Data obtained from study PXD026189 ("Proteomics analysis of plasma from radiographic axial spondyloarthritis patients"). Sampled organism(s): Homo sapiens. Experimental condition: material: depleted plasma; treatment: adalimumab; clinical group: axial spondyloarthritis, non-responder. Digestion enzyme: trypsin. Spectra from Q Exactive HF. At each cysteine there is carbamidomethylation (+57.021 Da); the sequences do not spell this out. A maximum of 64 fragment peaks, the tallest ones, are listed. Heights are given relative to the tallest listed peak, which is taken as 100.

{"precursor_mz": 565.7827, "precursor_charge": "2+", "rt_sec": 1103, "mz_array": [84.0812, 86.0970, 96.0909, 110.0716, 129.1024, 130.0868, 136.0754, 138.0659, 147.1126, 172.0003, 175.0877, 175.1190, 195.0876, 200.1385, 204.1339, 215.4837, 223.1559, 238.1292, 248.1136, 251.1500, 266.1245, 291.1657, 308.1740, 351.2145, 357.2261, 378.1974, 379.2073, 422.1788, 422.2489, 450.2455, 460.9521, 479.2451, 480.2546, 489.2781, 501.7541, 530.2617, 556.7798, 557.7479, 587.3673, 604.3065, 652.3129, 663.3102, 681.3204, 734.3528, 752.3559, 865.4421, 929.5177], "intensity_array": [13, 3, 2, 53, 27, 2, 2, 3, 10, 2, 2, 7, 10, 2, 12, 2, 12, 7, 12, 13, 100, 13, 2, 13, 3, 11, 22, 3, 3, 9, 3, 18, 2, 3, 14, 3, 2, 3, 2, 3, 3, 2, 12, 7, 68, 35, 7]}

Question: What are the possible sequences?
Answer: AGHIAW[Oxidation]TSSGK (0.90)

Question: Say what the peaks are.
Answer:
- 84.0812: immonium K-NH3
- 86.0970: immonium L/I
- 110.0716: immonium H
- 129.1024: y1-H2O
- 130.0868: y1-NH3
- 147.1126: y1
- 195.0876: internal GH
- 204.1339: y2
- 223.1559: internal HI-CO
- 238.1292: a3
- 248.1136: b3-H2O
- 251.1500: internal HI
- 266.1245: b3
- 291.1657: y3
- 351.2145: a4
- 378.1974: y4
- 379.2073: b4
- 422.2489: a5
- 450.2455: b5
- 479.2451: y5
- 501.7541: y9(2+)
- 530.2617: y10(2+)
- 556.7798: p-H2O(2+)
- 652.3129: b6
- 663.3102: y6-H2O
- 681.3204: y6
- 752.3559: y7
- 865.4421: y8

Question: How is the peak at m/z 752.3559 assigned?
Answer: The annotation at m/z 752.3559 is y7, which stands for the last 7 residues (AWTSSGK), charge 1+.

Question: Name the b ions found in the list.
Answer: b3, b4, b5 and b6.

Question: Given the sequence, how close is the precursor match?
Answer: The error is -0.7 ppm, given a calculated m/z of 565.7831.

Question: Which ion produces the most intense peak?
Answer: You are looking at b3 at m/z 266.1245, which corresponds to the first 3 residues (AGH), charge 1+.